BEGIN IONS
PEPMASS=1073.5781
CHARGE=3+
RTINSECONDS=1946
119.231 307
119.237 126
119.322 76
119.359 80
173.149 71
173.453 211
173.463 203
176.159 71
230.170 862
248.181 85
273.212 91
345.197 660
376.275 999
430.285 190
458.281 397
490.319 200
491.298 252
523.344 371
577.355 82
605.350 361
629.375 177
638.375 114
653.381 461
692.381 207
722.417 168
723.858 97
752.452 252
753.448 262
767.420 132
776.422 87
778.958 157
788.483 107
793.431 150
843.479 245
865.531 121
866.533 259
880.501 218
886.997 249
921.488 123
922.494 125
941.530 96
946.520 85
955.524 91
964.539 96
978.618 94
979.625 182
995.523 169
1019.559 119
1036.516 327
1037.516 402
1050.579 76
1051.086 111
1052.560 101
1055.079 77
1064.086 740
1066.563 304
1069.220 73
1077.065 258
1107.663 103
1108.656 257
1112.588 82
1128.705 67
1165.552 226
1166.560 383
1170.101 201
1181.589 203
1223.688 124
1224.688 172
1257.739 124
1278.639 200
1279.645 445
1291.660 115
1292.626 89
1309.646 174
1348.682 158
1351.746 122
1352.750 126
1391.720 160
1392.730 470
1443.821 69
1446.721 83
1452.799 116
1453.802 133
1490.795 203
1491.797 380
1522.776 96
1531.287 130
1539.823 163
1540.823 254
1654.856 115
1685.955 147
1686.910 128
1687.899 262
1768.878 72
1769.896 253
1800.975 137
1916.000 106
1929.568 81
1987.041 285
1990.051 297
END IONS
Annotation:
- 230.170: cleaved tag
- 273.212: a1
- 376.275: y1
- 523.344: y2
- 629.375: b7 2+
- 638.375: y3
- 722.417: b8 2+
- 723.858: y10 2+
- 767.420: y4
- 778.958: b9 2+
- 843.479: b10 2+
- 880.501: y5
- 886.997: b11 2+
- 946.520: b12-H2O 2+
- 955.524: b12 2+
- 995.523: y6
- 1019.559: b13 2+
- 1066.563: y7
- 1077.065: b14 2+
- 1112.588: b15 2+
- 1128.705: b6
- 1170.101: b16 2+
- 1181.589: y8
- 1257.739: b7
- 1292.626: y9-NH3
- 1309.646: y9
- 1348.682: b19 2+
- 1443.821: b8
- 1446.721: y10
- 1685.955: b10
Match: (+229.16)-AVEEK(+229.16)IEWLESHQDADIEDFK(+229.16)
How sure: 90%
Calculated mass: 3217.6752 Da; Mass error: +11.6 ppm; Explained intensity: 31%; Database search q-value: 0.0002; Protein match: Endoplasmic reticulum chaperone BiP (HSPA5, P11021); Position in protein: 597-617; Neutral mass: 3217.712 Da; Stretches of unproven order: A1-I6

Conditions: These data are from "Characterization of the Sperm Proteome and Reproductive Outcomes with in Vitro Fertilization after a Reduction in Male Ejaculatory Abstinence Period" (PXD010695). Source species: Homo sapiens. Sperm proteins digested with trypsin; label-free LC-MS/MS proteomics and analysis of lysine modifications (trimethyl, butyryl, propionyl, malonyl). Recorded for this sample: material: sperm from semen; clinical group: normal. The digestion used trypsin. Run on Orbitrap Fusion, fragmented with HCD.